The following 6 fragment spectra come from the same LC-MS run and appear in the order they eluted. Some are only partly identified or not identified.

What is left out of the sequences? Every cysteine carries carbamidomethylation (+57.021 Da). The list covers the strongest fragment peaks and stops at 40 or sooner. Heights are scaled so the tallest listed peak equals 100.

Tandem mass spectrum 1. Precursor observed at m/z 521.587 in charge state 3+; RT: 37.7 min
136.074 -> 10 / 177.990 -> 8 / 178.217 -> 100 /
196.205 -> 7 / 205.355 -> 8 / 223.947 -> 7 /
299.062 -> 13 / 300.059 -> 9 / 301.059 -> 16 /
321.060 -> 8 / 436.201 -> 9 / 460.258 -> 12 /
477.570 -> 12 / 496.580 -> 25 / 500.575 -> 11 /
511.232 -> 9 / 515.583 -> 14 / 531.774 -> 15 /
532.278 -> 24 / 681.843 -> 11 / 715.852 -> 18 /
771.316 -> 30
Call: EAVK[GG]HIGYDDSSK
Confidence in the match: strong, 90%
Other contenders: none
Modifications: a diglycine remnant of ubiquitin on K4 | Protein's organism: Homo sapiens
Labelled peaks:
136.074	Imm-Y
436.201	y4+
511.232	y9++
515.583	precursor-H2O+++
681.843	y11++
771.316	y7+

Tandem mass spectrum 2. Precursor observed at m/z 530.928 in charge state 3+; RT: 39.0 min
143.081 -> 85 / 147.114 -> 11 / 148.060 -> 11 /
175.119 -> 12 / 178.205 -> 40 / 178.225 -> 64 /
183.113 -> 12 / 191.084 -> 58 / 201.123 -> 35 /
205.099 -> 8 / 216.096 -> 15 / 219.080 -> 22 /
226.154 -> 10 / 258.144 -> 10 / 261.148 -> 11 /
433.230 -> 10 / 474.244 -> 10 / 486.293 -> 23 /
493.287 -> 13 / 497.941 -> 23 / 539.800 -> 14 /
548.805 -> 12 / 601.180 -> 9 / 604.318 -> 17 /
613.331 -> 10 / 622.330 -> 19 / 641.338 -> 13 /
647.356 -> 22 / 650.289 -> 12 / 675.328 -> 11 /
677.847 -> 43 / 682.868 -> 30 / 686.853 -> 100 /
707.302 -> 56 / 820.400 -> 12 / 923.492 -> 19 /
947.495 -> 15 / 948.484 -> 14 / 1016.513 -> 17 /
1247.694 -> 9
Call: SMEEEKEK[GG]PKLE
Confidence in the match: weak, 50%
Other contenders: SMEEEK[GG]EKPKLE [weak, 45%]
Localization is not certain.
Protein's organism: Homo sapiens
Labelled peaks (best match):
148.060	y1+
191.084	a2+
219.080	b2+
261.148	y2+
486.293	y4+
493.287	y7++
548.805	y8-H2O++
622.330	y9++
677.847	y10-H2O++
686.853	y10++

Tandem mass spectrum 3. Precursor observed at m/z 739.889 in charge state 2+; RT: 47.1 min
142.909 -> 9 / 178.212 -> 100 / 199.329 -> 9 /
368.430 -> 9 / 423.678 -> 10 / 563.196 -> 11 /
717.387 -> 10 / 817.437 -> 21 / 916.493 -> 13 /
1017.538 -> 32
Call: GSLGFTVTK[GG]GNQR
Confidence in the match: strong, 90%
Other contenders: none
Modifications: a diglycine remnant of ubiquitin on K9 | Protein's organism: Homo sapiens
Labelled peaks:
817.437	y6+
916.493	y7+
1017.538	y8+

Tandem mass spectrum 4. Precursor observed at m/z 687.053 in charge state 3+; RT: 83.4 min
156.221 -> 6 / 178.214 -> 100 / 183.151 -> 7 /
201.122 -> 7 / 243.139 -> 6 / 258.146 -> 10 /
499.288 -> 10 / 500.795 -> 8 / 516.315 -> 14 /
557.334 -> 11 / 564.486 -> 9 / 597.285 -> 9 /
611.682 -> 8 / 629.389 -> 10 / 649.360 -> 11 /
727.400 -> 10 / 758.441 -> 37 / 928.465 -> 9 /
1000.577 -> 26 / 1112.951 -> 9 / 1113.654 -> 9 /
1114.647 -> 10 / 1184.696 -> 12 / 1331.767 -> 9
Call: LPDTTSIFALK[GG]EIQLQK
Confidence in the match: strong, 90%
Other contenders: none
Modifications: a diglycine remnant of ubiquitin on K11 | Protein's organism: Homo sapiens
Labelled peaks:
183.151	a2+
201.122	int SI
258.146	y2-NH3+
499.288	y4-NH3+
500.795	y7++
516.315	y4+
557.334	y8++
597.285	b6-H2O+
629.389	y5+
649.360	y16+++
758.441	y6+
928.465	b9-H2O+
1000.577	y7+
1113.654	y8+
1184.696	y9+
1331.767	y10+

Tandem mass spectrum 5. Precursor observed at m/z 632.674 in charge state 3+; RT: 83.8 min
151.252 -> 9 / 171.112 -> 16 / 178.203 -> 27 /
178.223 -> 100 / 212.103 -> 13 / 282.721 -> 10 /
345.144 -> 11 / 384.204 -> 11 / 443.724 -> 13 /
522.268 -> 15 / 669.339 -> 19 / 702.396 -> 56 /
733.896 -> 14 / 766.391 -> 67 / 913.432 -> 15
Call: VALK[GG]LDQTFPFSLM[Oxidation]R
Confidence in the match: strong, 90%
Other contenders: none
Modifications: a diglycine remnant of ubiquitin on K4 and oxidation on M14 | Protein's organism: Homo sapiens
Labelled peaks:
171.112	b2+
345.144	int DQT
522.268	y4+
669.339	y5+
702.396	y6-CH4SO+
766.391	y6+

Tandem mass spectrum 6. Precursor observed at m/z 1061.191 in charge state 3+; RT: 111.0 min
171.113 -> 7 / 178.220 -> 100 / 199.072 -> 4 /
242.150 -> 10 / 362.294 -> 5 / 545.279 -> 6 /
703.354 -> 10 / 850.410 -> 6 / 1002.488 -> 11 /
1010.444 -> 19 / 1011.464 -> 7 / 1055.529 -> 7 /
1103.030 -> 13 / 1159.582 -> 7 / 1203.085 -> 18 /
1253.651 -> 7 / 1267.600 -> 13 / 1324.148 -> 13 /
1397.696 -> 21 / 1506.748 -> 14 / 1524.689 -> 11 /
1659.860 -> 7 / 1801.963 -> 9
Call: AVAFFLESIAMHDIIAAEK[GG]CFGTGAAGNR
Confidence in the match: weak, 60%
Other contenders: none
Labelled peaks:
171.113	b2+
242.150	b3+
545.279	y6+
703.354	y8+
850.410	y9+
1010.444	y10+

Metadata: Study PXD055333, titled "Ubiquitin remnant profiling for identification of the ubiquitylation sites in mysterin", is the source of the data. The sample was obtained from Homo sapiens. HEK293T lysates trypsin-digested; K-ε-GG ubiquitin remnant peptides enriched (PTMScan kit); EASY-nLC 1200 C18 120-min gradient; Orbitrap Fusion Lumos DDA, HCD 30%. Conditions of this sample: strain: HEK293T; material: cells; genotype: mysterin RING finger mutant (H4014N) overexpression; extract: K-ε-GG ubiquitin remnant peptide enrichment. For digestion, trypsin was used. Run on Orbitrap Fusion Lumos, fragmented with HCD.